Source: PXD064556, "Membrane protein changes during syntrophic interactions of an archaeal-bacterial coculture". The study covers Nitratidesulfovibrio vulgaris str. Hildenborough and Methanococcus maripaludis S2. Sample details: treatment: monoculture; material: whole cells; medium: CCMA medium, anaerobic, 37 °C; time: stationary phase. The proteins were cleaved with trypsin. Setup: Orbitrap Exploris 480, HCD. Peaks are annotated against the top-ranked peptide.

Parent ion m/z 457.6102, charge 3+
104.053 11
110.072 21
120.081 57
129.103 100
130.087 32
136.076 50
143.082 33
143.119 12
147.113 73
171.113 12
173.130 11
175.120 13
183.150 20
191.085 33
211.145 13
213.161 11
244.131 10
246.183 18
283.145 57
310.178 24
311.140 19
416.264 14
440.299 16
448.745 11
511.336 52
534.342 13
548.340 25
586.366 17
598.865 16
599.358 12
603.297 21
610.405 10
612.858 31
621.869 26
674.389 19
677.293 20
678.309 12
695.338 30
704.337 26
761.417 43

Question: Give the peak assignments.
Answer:
147.113: y1 +K
674.389: y5
761.417: y6 +S
440.299: b4
511.336: b5 +A
610.405: b6 +V
548.340: b10^2+
612.858: b11^2+ +E
129.103: y1-18
130.087: y1-17

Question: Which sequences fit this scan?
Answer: ARIVAVSLREEK [99%]